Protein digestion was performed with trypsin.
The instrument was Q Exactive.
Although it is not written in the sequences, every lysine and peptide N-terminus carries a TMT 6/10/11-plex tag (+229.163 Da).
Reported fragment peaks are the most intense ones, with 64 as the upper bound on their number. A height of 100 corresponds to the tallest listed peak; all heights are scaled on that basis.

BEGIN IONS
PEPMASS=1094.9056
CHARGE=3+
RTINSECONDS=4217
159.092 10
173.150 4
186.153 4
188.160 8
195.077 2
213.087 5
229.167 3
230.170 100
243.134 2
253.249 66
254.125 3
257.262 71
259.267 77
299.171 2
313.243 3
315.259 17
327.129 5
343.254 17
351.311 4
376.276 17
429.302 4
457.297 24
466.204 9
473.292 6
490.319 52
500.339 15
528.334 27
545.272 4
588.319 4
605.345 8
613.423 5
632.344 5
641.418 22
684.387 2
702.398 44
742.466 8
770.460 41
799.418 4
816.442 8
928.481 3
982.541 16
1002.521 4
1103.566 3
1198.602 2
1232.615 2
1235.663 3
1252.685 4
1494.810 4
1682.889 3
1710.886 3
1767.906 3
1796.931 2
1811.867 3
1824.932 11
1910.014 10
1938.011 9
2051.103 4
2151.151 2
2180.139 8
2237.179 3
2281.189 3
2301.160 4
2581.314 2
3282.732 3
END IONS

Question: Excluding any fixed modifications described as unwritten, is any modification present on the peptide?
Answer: Yes, the peptide bears deamidation on N23.

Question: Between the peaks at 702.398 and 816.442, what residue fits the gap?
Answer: That is a gap of 114.044, so it matches asparagine (N) (residue mass 114.043).

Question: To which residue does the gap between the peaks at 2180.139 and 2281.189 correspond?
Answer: Difference 101.050, in line with threonine (T) (residue mass 101.048).

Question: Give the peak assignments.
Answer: imm W = 159.092 | PD internal = 213.087 | intact tag = 230.170 | LE internal = 243.134 | NAL internal = 299.171 | a1+ = 315.259 | PDN internal = 327.129 | b1+ = 343.254 | y1+ = 376.276 | a2+ = 429.302 | b2+ = 457.297 | y2-NH3+ = 473.292 | y2+ = 490.319 | a3+ = 500.339 | b3+ = 528.334 | y3-NH3+ = 588.319 | y3+ = 605.345 | a4+ = 613.423 | b4+ = 641.418 | y4-H2O+ = 684.387 | y4+ = 702.398 | a5+ = 742.466 | b5+ = 770.460 | y5-NH3+ = 799.418 | y5+ = 816.442 | b7+ = 982.541 | y6+ = 1002.521 | y7+ = 1103.566 | y8+ = 1232.615 | b9-NH3+ = 1235.663 | b9+ = 1252.685 | b11+ = 1494.810 | a13+ = 1682.889 | b13+ = 1710.886 | b14+ = 1767.906 | a15+ = 1796.931 | b15+ = 1824.932 | a16+ = 1910.014 | b16+ = 1938.011 | b17+ = 2051.103 | b18+ = 2180.139 | b19+ = 2281.189 | y18+ = 2301.160 | b21+ = 2581.314

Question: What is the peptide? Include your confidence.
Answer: LNALEPDNRIESEGGLIETWNPN[Deamidated]NK
ID confidence: very high, 99%

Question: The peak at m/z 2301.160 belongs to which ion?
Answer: At m/z 2301.160 the ion is y18+, which denotes the last 18 residues (NRIESEGGLIETWNPNNK), charge 1+.